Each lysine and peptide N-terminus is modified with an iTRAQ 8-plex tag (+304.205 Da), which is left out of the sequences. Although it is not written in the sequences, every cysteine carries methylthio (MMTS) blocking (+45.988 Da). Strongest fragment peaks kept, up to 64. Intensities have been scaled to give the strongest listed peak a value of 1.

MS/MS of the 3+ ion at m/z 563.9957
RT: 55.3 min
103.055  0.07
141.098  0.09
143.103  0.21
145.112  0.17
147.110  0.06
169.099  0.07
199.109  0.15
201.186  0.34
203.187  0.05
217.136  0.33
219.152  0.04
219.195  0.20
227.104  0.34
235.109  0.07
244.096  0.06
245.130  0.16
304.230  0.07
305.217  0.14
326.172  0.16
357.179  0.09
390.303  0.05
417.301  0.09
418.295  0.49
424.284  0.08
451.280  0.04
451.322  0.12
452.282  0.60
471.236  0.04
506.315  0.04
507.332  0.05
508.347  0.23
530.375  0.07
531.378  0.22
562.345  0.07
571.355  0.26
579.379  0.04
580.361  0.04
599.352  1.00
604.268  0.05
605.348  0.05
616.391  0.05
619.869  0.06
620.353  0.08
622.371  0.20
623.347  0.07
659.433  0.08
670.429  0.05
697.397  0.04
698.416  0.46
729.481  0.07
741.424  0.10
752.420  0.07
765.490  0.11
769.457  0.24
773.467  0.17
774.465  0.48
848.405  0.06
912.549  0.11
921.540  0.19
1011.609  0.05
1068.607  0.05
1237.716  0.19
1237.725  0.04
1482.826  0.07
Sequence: LLQDFFNGK
Probability correct: 0.99
Precursor error: -3.5 ppm; Share of listed intensity explained: 27%; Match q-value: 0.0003; Neutral mass: 1688.965 Da; Residues whose order the peaks leave open: none
What each peak is:
103.055  0.07 <?>
141.098  0.09 <?>
143.103  0.21 <?>
145.112  0.17 <?>
147.110  0.06 <?>
169.099  0.07 <?>
199.109  0.15 <?>
201.186  0.34 <?>
203.187  0.05 <?>
217.136  0.33 <?>
219.152  0.04 <?>
219.195  0.20 <?>
227.104  0.34 <?>
235.109  0.07 <?>
244.096  0.06 <?>
245.130  0.16 <?>
304.230  0.07 <?>
305.217  0.14 <?>
326.172  0.16 <?>
357.179  0.09 <internal LQD>
390.303  0.05 <a1>
417.301  0.09 <?>
418.295  0.49 <b1>
424.284  0.08 <?>
451.280  0.04 <?>
451.322  0.12 <y1>
452.282  0.60 <?>
471.236  0.04 <?>
506.315  0.04 <?>
507.332  0.05 <?>
508.347  0.23 <y2>
530.375  0.07 <?>
531.378  0.22 <b2>
562.345  0.07 <?>
571.355  0.26 <?>
579.379  0.04 <?>
580.361  0.04 <?>
599.352  1.00 <?>
604.268  0.05 <?>
605.348  0.05 <y3-NH3>
616.391  0.05 <?>
619.869  0.06 <?>
620.353  0.08 <?>
622.371  0.20 <y3>
623.347  0.07 <?>
659.433  0.08 <b3>
670.429  0.05 <?>
697.397  0.04 <?>
698.416  0.46 <?>
729.481  0.07 <?>
741.424  0.10 <?>
752.420  0.07 <y4-NH3>
765.490  0.11 <?>
769.457  0.24 <y4>
773.467  0.17 <?>
774.465  0.48 <b4>
848.405  0.06 <?>
912.549  0.11 <?>
921.540  0.19 <b5>
1011.609  0.05 <?>
1068.607  0.05 <b6>
1237.716  0.19 <?>
1237.725  0.04 <?>
1482.826  0.07 <?>

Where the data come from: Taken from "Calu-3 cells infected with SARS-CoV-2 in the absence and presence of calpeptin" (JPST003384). Species: Homo sapiens. The study examines how the proteome of the human lung adenocarcinoma cell line Calu-3 changes on SARS-CoV-2 infection. Infection was done with and without calpeptin, a cysteine protease inhibitor that acts on the viral protease Mpro and on host cathepsin L and calpain. Each sample was fractionated, apparently by cation exchange, and the fractions were analysed by LC-MS/MS. Cell lysate proteins digested and fractionated (apparently cation exchange, CEX fractions); 85 min LC gradient on a TripleTOF 5600. Sample details: strain: Calu-3; material: cells. Cleaved with trypsin. The measurements were made on TripleTOF 5600.